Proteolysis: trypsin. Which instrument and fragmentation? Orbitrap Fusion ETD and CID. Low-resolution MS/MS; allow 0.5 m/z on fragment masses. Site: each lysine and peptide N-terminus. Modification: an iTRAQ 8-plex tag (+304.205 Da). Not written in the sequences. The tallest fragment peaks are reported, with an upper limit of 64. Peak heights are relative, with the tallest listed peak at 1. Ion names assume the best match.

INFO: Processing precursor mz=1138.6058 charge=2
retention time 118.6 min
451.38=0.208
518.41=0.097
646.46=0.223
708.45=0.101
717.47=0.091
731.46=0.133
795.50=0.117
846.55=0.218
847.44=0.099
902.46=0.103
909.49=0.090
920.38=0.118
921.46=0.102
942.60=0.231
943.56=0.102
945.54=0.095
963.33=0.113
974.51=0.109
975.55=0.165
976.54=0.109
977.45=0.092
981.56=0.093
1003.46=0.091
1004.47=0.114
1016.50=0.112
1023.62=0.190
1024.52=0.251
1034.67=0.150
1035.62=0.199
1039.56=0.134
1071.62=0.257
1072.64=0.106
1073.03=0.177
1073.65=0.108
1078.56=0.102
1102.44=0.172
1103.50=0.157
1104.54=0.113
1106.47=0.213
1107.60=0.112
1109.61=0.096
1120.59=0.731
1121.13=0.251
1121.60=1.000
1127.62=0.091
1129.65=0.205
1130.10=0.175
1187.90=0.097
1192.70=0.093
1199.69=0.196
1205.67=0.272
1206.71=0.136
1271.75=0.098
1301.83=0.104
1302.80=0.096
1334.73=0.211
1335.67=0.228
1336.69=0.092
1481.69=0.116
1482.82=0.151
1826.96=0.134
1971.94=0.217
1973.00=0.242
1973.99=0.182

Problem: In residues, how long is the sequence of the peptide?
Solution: 15 residues.

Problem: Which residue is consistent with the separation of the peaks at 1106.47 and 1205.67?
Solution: The spacing of 99.20 matches valine (V), whose residue mass is 99.07.

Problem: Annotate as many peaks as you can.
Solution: 451.38 -> y1, 708.45 -> y4, 795.50 -> y5, 942.60 -> y6, 1071.62 -> y7, 1301.83 -> y9, 518.41 -> b2, 646.46 -> b3, 717.47 -> b4, 846.55 -> b5, 975.55 -> b6, 1106.47 -> b7, 1205.67 -> b8, 1334.73 -> b9, 1481.69 -> b10, 1078.56 -> a7, 1129.65 -> p-H2O++, 847.44 -> b5 M+1, 943.56 -> y6 M+1, 976.54 -> b6 M+1, 1072.64 -> y7 M+1, 1107.60 -> b7 M+1, 1206.71 -> b8 M+1, 1302.80 -> y9 M+1

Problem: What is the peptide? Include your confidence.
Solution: NVQAEEMVEFSSGLK
Reliability: 99%

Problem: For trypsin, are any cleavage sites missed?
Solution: No site was missed.

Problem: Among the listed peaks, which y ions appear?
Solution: y1, y4, y5, y6, y7 and y9.

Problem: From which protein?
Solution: ATP synthase F(1) complex subunit alpha, mitochondrial (ATP5F1A, P25705), residues 89 to 103.

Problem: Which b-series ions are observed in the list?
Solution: b2, b3, b4, b5, b6, b7, b8, b9 and b10.